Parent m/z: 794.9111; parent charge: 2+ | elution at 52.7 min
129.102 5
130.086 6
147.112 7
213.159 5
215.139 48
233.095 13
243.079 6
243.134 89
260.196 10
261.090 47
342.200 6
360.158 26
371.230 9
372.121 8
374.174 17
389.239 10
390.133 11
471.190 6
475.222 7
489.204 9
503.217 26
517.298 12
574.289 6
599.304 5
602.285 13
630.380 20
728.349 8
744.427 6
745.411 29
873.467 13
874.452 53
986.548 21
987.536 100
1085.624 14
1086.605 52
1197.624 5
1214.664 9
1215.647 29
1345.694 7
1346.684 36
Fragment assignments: 147.11 y_1 +K, 260.20 y_2 +L, 389.24 y_3 +E, 517.30 y_4 +Q, 630.38 y_5 +L, 745.41 y_6 +N[Deamidated], 874.45 y_7 +E, 987.54 y_8 +L, 1086.61 y_9 +V, 1215.65 y_10 +E, 1346.68 y_11 +M, 243.13 b_2 +LE, 374.17 b_3 +M, 503.22 b_4 +E, 602.29 b_5 +V, 129.10 y_1-H2O, 130.09 y_1-NH3, 371.23 y_3-H2O, 1197.62 y_10-H2O, 215.14 a_2, 475.22 a_4, 574.29 a_5, 213.16 int(VL), 233.10 int(EM-CO), 243.08 int(EM-H2O), 261.09 int(EM), 342.20 int(EVL), 360.16 int(MEV), 372.12 int(EME-H2O), 390.13 int(EME), 489.20 int(EMEV)
Rank 1: LEMEVLEN[Deamidated]LQELK
Confidence: confident, 99%
Modified residues: deamidation on N8; Theoretical neutral mass: 1587.8066 Da; Cleavages seen: 11 of 12; Protein: Splicing factor YJU2 (YJU2, Q9BW85); Organism: Homo sapiens; Measured neutral mass: 1587.808 Da

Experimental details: The origin of the sample is Homo sapiens. Protein cleavage by trypsin. The technique used to fragment the peptides was HCD.